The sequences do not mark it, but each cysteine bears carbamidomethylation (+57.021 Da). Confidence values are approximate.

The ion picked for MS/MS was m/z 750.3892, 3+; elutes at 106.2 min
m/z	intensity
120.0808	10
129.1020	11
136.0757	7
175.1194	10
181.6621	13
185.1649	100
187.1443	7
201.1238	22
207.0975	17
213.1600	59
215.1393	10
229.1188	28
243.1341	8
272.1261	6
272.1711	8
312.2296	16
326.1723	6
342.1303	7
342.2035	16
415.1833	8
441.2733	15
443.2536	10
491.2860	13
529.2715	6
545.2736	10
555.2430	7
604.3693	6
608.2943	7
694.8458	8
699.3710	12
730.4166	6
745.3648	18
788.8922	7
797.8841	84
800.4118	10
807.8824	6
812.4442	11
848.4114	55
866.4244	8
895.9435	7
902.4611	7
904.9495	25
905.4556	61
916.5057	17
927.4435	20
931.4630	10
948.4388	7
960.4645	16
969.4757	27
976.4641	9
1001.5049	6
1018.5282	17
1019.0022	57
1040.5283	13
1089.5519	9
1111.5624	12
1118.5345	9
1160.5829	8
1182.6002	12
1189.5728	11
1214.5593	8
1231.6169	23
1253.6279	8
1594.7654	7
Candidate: LVVELTPDEAAALGDELKGVTS and a sodium ion in place of a proton (+21.982 Da), position not fixed by the fragments (prob. 90%)
Source protein: Conserved protein (Rv1211, O05312)
Protein's organism: Mycobacterium tuberculosis
Measured neutral mass: 2248.146 Da
Peak labels:
120.0808	10	?
129.1020	11	?
136.0757	7	?
175.1194	10	?
181.6621	13	?
185.1649	100	a2
187.1443	7	LT-CO internal
201.1238	22	VT internal
207.0975	17	y2
213.1600	59	b2
215.1393	10	LT internal
229.1188	28	VE internal
243.1341	8	EL internal
272.1261	6	EAA internal
272.1711	8	?
312.2296	16	b3
326.1723	6	?
342.1303	7	PDE internal
342.2035	16	VEL internal
415.1833	8	?
441.2733	15	b4
443.2536	10	VELT internal
491.2860	13	y5
529.2715	6	?
545.2736	10	?
555.2430	7	PDEAAA internal
604.3693	6	y6
608.2943	7	?
694.8458	8	?
699.3710	12	?
730.4166	6	?
745.3648	18	?
788.8922	7	?
797.8841	84	y16²⁺
800.4118	10	?
807.8824	6	?
812.4442	11	?
848.4114	55	y17²⁺
866.4244	8	?
895.9435	7	y18-H2O²⁺
902.4611	7	?
904.9495	25	y18²⁺
905.4556	61	?
916.5057	17	?
927.4435	20	y9
931.4630	10	?
948.4388	7	?
960.4645	16	y19-H2O²⁺
969.4757	27	y19²⁺
976.4641	9	?
1001.5049	6	?
1018.5282	17	?
1019.0022	57	y20²⁺
1040.5283	13	y10
1089.5519	9	?
1111.5624	12	y11
1118.5345	9	?
1160.5829	8	?
1182.6002	12	y12
1189.5728	11	?
1214.5593	8	?
1231.6169	23	?
1253.6279	8	y13
1594.7654	7	y16

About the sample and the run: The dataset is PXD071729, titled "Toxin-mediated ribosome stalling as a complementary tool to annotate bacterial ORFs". The sample is from Mycobacterium tuberculosis H37Rv. Enzymatic digestion was performed using trypsin. MS used: Orbitrap Eclipse.